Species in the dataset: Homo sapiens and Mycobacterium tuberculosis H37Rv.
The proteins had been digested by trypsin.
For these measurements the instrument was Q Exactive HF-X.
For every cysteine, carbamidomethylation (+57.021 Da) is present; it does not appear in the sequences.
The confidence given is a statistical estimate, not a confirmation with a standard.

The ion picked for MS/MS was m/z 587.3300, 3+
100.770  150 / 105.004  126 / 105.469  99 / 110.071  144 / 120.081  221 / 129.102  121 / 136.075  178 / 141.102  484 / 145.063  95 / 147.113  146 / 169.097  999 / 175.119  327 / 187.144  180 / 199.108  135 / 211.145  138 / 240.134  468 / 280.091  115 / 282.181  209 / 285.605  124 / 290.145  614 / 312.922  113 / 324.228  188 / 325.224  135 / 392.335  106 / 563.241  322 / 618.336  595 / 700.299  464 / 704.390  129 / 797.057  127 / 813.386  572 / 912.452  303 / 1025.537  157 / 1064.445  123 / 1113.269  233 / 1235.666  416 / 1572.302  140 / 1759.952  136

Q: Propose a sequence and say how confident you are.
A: APALTAPLLVLHGTDDR (prob. 99%)

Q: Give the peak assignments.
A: imm. H 110.071 | a2 141.102 | b2 169.097 | y1 175.119 | int. PL 211.145 | b3 240.134 | int. PAL 282.181 | y2 290.145 | int. PLL 324.228 | y5 563.241 | y11++ 618.336 | y6 700.299 | y13++ 704.390 | y7 813.386 | y8 912.452 | y9 1025.537 | y11 1235.666

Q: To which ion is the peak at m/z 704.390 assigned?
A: The signal at m/z 704.390 corresponds to y13++, namely the last 13 residues (TAPLLVLHGTDDR), charge 2+.

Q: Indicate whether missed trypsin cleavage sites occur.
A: The peptide contains none.